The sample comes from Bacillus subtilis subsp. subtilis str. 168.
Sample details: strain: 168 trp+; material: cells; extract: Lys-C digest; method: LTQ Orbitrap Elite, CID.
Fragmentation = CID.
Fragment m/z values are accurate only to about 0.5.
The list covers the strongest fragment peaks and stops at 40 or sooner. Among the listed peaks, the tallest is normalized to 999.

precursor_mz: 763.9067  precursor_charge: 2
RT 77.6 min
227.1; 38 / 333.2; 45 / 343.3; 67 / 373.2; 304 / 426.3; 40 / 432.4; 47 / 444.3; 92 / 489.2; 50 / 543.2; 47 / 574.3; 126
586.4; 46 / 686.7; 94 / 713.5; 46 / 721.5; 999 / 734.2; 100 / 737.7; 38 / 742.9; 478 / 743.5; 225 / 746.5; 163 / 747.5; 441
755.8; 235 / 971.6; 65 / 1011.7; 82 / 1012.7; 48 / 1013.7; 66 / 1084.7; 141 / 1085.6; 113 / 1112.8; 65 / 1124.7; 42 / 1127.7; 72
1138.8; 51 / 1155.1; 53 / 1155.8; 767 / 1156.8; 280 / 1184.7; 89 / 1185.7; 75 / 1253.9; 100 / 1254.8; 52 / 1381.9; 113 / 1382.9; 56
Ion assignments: none
Sequence: no peptide assigned